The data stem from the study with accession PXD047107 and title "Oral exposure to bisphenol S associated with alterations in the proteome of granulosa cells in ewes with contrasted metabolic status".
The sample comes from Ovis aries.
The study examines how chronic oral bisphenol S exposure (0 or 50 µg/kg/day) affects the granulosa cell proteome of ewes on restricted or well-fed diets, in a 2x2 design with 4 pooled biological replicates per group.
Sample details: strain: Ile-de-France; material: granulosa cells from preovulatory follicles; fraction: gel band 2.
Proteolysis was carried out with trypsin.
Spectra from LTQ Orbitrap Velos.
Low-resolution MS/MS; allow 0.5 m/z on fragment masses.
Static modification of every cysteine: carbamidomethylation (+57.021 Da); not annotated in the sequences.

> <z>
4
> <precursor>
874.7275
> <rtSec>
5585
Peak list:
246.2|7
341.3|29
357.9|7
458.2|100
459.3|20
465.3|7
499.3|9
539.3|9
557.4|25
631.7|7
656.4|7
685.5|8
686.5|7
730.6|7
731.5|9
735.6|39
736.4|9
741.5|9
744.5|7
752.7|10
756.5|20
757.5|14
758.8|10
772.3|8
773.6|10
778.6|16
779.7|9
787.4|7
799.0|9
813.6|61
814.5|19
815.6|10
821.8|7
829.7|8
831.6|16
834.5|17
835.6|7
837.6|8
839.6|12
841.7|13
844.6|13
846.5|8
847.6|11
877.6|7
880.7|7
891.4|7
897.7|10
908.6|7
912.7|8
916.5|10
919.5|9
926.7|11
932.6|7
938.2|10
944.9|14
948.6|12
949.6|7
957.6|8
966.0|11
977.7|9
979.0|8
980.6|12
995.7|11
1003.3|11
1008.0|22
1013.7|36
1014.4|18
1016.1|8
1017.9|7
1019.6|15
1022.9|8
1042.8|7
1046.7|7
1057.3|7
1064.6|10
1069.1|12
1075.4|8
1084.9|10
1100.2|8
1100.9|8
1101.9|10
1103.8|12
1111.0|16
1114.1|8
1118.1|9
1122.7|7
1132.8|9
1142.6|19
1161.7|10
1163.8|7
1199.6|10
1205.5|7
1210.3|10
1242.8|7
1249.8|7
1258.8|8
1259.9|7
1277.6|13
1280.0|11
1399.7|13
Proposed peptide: LKASLDRPFTSLESAFYSIVGLSSLGAQVPDVK
Assignment confidence: probable, 90%
Elemental formula: C159H255N39O49
Calculated monoisotopic mass: 3494.8661 Da
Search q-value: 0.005
Ion assignments: 246.2 -> y2, 458.2 -> y4, 557.4 -> y5, 685.5 -> y6, 756.5 -> y7, 813.6 -> y8, 926.7 -> y9, 1013.7 -> y10, 1100.9 -> y11, 1019.6 -> y20^2+, 773.6 -> b14^2+, 1142.6 -> b21^2+, 938.2 -> b27^3+, 459.3 -> y4 isotope, 814.5 -> y8 isotope